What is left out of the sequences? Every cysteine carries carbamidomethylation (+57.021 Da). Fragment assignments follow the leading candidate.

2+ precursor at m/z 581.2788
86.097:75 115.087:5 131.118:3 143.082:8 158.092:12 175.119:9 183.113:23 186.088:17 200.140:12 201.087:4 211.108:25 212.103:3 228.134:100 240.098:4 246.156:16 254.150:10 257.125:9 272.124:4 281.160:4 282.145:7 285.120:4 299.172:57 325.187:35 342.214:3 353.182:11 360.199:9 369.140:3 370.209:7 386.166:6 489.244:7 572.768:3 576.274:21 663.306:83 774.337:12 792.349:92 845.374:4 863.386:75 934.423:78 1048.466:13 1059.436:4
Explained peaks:
- 175.119: y1 +R
- 246.156: y2 +A
- 360.199: y3 +N
- 489.244: y4 +E
- 576.274: y5 +S
- 663.306: y6 +S
- 792.349: y7 +E
- 863.386: y8 +A
- 934.423: y9 +A
- 1048.466: y10 +N
- 228.134: b2 +LN
- 299.172: b3 +A
- 370.209: b4 +A
- 158.092: y1-17
- 774.337: y7-18
- 845.374: y8-18
- 211.108: b2-17
- 281.160: b3-18
- 282.145: b3-17
- 353.182: b4-17
- 200.140: a2
- 342.214: a4
- 572.768: p-17^2
- 115.087: int AA-28
- 143.082: int AA
- 186.088: int NA
- 201.087: int AE
- 257.125: int NAA
- 272.124: int AAE
- 386.166: int NAAE
- 86.097: imm. L/I
Best hit: LNAAESSENAR, probability 99%
Formula: C45H76N16O20 | Monoisotopic mass: 1160.5422 Da | Explained intensity: 90% | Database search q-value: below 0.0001 | From protein: Uncharacterized protein (NEZAVI_LOCUS13122, A0A9P0MRR1) | Measured neutral mass: 1160.543 Da | Stretches of unproven order: none

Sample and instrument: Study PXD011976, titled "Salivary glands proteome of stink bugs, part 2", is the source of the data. The analysed material came from Nezara viridula. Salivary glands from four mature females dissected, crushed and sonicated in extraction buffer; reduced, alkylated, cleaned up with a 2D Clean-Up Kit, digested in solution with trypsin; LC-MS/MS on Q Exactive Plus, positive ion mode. Experimental condition: material: salivary glands; sex and stage: mature female; extract: soluble protein extract, trypsin digest. Cleavage enzyme: trypsin. Instrument = Q Exactive Plus.